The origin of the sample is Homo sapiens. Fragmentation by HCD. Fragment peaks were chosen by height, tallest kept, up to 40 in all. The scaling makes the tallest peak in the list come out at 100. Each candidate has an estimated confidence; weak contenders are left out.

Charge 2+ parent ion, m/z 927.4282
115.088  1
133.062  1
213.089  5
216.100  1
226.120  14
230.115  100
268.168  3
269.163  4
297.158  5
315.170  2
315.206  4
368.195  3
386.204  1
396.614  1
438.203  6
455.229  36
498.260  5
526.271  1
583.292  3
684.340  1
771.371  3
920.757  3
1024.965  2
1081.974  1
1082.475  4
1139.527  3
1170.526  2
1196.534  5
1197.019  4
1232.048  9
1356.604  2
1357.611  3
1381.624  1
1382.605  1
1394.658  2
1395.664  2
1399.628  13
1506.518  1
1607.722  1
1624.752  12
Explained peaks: 133.062 -> y1, 230.115 -> y2, 455.229 -> y4, 526.271 -> y5, 583.292 -> y6, 684.340 -> y7, 771.371 -> y8, 1356.604 -> y14, 498.260 -> b5, 1170.526 -> b12, 1399.628 -> b15, 1624.752 -> b17, 438.203 -> y4-NH3, 213.089 -> b2-H2O, 1381.624 -> b15-H2O, 1382.605 -> b15-NH3, 1607.722 -> b17-NH3, 226.120 -> internal-PQ, 268.168 -> internal-PGI, 297.158 -> internal-APQ
Best match: TEPGIGPEGNMSTGAPQPN - strong, 90%
Monoisotopic mass: 1852.8261 Da; Precursor mass error: +8.5 ppm; Backbone bonds with an ion: 8 of 18; Protein: AT-rich interactive domain-containing protein 1A (ARID1A, O14497); Residues: 1290-1308; Species: Homo sapiens